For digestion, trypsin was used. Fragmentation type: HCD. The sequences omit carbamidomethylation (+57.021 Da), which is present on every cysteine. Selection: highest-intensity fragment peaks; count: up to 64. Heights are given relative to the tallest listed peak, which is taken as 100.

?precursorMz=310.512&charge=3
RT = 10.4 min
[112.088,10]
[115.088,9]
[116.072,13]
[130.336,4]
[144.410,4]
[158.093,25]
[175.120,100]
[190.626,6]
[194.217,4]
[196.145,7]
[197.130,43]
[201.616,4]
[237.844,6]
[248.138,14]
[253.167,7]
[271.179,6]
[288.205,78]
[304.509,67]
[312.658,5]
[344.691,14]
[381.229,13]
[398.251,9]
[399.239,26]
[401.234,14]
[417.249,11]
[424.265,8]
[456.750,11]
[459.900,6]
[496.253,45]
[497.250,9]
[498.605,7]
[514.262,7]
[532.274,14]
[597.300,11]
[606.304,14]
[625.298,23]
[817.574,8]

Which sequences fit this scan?
QLRDELR, secure

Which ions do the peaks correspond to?
112.088	R-NH3 immonium
158.093	y1-NH3+
175.120	y1+
190.626	b3-H2O++
248.138	b4-H2O++
271.179	y2-NH3+
288.205	y2+
304.509	precursor-H2O+++
312.658	b5-H2O++
344.691	y5++
381.229	b3-NH3+
398.251	b3+
399.239	y3-H2O+
401.234	y6++
417.249	y3+
496.253	b4-NH3+
514.262	y4-H2O+
532.274	y4+
625.298	b5-NH3+

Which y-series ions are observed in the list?
y1, y2, y3, y4, y5 and y6.

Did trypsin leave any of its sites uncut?
Yes, 1: after R3.